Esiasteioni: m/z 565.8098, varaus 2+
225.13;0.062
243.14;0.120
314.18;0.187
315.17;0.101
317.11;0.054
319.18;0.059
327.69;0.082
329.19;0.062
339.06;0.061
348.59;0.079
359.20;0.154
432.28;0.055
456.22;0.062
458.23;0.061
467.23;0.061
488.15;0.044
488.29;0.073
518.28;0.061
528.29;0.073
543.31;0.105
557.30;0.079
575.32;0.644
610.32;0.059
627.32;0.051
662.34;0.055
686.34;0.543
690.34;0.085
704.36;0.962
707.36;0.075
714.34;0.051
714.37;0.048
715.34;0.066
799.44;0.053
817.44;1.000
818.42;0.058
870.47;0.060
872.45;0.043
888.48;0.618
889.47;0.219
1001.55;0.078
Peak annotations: 575.32 is y6; 704.36 is y7 +E; 817.44 is y8 +L; 888.48 is y9 +A; 870.47 is b9; 686.34 is y7-H2O; 799.44 is y8-H2O; 557.30 is p-NH3^2
Match: ELALESGLGNK
Probability correct: 99%
Mods: none
Calculated monoisotopic mass: 1129.5979 Da
Precursor error: +6.3 ppm
Intensity explained: 61%
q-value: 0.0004

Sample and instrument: TsrA-His6 immobilised on Ni-NTA beads and incubated with V. parahaemolyticus lysate; bound proteins separated by SDS-PAGE, Coomassie stained, ~17 kDa band excised for LC-MS/MS protein identification. Conditions of this sample: organism: Vibrio parahaemolyticus; strain: RIMD2210633. Protease: trypsin.